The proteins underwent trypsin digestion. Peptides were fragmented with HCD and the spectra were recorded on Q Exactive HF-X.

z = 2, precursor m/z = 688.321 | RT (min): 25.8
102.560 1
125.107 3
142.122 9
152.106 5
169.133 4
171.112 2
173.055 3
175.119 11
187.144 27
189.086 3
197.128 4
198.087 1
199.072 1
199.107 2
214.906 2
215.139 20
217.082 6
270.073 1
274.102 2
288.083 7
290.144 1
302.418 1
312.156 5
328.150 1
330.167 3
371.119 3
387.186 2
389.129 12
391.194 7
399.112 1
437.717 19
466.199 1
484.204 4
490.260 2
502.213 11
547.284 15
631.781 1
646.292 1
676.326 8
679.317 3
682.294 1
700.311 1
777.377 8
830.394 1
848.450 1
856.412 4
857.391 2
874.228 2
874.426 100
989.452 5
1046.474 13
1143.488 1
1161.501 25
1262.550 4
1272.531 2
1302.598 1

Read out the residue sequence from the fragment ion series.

The neutral mass is 1374.627 Da for the 2+ precursor at m/z 688.321.

y ions read from the C-terminal end; the starting point is water plus a proton (19.018):
y1 175.119: +156.101 = R
y2 290.144: +115.025 = D
y3 391.194: +101.050 = T
y4 490.260: +99.066 = V
y5 547.284: +57.024 = G
y6 676.326: +129.042 = E
y7 777.377: +101.051 = T
y8 874.426: +97.049 = P
y9 989.452: +115.026 = D
y10 1046.474: +57.022 = G
y11 1161.501: +115.027 = D
y12 1262.550: +101.049 = T
What is left from the last y ion to MH+: 113.08 = L/I

b ions read from the N-terminal end; the starting point is a proton (1.007):
b2 215.139: +214.132 = tentatively L/I + T, order unknown
b3 330.167: +115.028 = D
b4 387.186: +57.019 = G
b5 502.213: +115.027 = D
b7 700.311: +198.098 = tentatively P + T, order unknown

The peptide that matches is LTDGDPTEGVTDR, with a calculated mass of 1374.626 Da. Caveat: nothing in these steps tells L from I.

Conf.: 99%
Labelled peaks:
175.12 → y1
290.14 → y2
391.19 → y3
490.26 → y4
547.28 → y5
676.33 → y6
777.38 → y7
874.43 → y8
437.72 → y8^2
989.45 → y9
1046.47 → y10
1161.50 → y11
1262.55 → y12
631.78 → y12^2
215.14 → b2
330.17 → b3
387.19 → b4
502.21 → b5
700.31 → b7
856.41 → y8-H2O
857.39 → y8-NH3
1143.49 → y11-H2O
197.13 → b2-H2O
312.16 → b3-H2O
484.20 → b5-H2O
187.14 → a2
679.32 → prec-H2O^2
171.11 → internal PT-CO
173.06 → internal DG
189.09 → internal TD-CO
199.07 → internal TD-H2O
199.11 → internal PT
217.08 → internal TD
274.10 → internal TDG
288.08 → internal DGD
328.15 → internal PTE
389.13 → internal TDGD